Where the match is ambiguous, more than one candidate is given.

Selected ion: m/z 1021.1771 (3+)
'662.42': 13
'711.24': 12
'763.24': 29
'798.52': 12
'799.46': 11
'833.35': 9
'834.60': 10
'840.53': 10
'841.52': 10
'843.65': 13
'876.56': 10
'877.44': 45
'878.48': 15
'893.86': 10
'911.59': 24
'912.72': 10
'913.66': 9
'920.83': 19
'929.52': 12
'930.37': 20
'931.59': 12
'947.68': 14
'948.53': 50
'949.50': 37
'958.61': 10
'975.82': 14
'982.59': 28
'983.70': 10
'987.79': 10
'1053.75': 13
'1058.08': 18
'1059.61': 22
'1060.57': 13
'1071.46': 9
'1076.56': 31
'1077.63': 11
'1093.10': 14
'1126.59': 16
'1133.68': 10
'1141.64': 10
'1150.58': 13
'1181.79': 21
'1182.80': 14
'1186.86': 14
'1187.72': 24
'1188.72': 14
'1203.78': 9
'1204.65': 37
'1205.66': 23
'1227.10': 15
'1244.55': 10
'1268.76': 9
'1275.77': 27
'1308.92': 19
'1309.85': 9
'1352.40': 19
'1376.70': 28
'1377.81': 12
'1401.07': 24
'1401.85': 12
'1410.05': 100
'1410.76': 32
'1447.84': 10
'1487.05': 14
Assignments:
  662.42 y6
  840.53 b7
  843.65 b16^2+
  877.44 y8
  878.48 y8 isotope
  911.59 b8
  912.72 b8 isotope
  929.52 b18^2+
  948.53 y9
  949.50 y9 isotope
  982.59 b9
  983.70 b9 isotope
  1053.75 b10
  1076.56 y10
  1077.63 y10 isotope
  1093.10 b21^2+
  1181.79 b11
  1182.80 b11 isotope
  1204.65 y11
  1205.66 y11 isotope
  1268.76 b12
  1275.77 y12
  1308.92 b25^2+
  1352.40 b26^2+
  1376.70 y13
  1377.81 y13 isotope
  1410.05 b27^2+
  1410.76 y27^2+
Putative peptide: LKLDQIEAAAQSFAQATAQQANTSESDPK (high, 99%)
Mods: none; Share of listed intensity explained: 58%; Bond coverage: 17 of 28; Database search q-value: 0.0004; Protein match: Chaperone protein DnaK (dnaK, Q49539)

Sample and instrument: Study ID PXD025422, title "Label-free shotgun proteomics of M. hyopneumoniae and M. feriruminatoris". The study's record names Mesomycoplasma hyopneumoniae 232 and Mycoplasma feriruminatoris. Whole-proteome label-free shotgun comparison of a slow-growing mycoplasma (M. hyopneumoniae) and a fast-growing one (M. feriruminatoris) to study proteome features linked to growth rate. Cells of each species were grown in their own medium, lysed with urea or SDS buffer, with two biological replicates per condition and species. Cleavage enzyme: trypsin. For these measurements the instrument was LTQ Orbitrap Velos and fragmentation was done by CID. The fragment scans are low resolution (about ±0.5 m/z).